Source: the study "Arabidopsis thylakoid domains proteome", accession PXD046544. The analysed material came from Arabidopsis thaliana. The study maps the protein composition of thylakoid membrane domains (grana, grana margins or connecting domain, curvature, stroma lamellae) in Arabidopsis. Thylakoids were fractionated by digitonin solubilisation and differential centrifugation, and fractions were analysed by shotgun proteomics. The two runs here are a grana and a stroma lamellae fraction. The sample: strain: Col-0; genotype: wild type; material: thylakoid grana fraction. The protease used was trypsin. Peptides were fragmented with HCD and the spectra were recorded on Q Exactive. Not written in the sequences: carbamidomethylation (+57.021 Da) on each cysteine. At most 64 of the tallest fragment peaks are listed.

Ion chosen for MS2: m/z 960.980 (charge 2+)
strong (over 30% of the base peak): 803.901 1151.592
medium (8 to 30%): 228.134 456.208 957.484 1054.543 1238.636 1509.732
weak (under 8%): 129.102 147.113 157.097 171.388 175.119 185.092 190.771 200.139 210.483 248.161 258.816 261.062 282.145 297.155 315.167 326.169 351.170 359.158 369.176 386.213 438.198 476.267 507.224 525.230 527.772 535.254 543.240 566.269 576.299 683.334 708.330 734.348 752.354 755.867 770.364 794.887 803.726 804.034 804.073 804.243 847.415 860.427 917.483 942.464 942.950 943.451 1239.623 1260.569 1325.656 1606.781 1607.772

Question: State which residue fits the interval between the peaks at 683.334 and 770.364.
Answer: The gap comes to 87.030. The residue that fits is serine (S), residue mass 87.032.

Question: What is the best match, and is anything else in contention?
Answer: NISPPSSSPPPPSAEEVTK
Estimated probability: 0.99

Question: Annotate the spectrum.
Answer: 129.102 y1-H2O, 147.113 y1, 157.097 int. SP-CO, 185.092 int. SP, 200.139 a2, 228.134 b2, 248.161 y2, 282.145 int. SPP, 297.155 b3-H2O, 315.167 b3, 359.158 int. PSSS, 369.176 int. SPPS, 456.208 int. PPSSS, 476.267 y4, 527.772 y10++, 576.299 y11++, 683.334 b7, 752.354 b8-H2O, 770.364 b8, 794.887 y16-H2O++, 803.901 y16++, 847.415 y17++, 860.427 y8, 957.484 y9, 1054.543 y10, 1151.592 y11, 1238.636 y12, 1325.656 y13, 1509.732 y15, 1606.781 y16, 1607.772 y16 isotope